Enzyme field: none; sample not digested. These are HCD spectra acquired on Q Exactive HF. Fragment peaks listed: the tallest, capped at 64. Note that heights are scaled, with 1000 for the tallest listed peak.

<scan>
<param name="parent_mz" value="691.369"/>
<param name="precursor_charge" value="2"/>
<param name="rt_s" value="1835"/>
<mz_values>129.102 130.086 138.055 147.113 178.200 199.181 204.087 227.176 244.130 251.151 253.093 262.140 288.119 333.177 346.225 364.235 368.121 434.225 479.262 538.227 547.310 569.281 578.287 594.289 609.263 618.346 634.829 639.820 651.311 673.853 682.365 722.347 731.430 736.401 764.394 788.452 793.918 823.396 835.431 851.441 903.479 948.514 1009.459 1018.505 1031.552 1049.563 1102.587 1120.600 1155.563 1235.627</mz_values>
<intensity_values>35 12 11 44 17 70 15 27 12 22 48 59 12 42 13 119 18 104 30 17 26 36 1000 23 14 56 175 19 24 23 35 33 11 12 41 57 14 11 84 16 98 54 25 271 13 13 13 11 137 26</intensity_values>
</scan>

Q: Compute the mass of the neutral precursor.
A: 1380.723 Da, i.e. (m/z − 1.00728) × 2.

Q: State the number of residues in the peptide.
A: 13 residues in total.

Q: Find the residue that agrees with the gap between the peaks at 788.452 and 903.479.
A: The two peaks differ by 115.027; this matches aspartate (D), residue mass 115.027.

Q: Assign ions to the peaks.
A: 147.113 y(1); 262.140 y(2); 333.177 y(3); 434.225 y(4); 547.310 y(5); 618.346 y(6); 731.430 y(7); 788.452 y(8); 903.479 y(9); 1018.505 y(10); 1155.563 y(11); 578.287 y(11)++; 634.829 y(12)++; 227.176 b(2); 364.235 b(3); 479.262 b(4); 594.289 b(5); 651.311 b(6); 764.394 b(7); 835.431 b(8); 948.514 b(9); 1049.563 b(10); 1120.600 b(11); 1235.627 b(12); 129.102 y(1)-H2O; 130.086 y(1)-NH3; 244.130 y(2)-H2O; 569.281 y(11)-H2O++; 346.225 b(3)-H2O; 1031.552 b(10)-H2O; 1102.587 b(11)-H2O; 199.181 a(2); 736.401 a(7); 682.365 p-H2O++; 251.151 int LH; 253.093 int HD; 288.119 int TAD; 368.121 int HDD

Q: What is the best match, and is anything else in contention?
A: ILHDDGIAITADK
Estimated confidence: 99%

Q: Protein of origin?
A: 60S acidic ribosomal protein P1 (LOC112272969, A0A2K1ITT4), residues 91 to 103 (other genes whose proteins hold it: 5).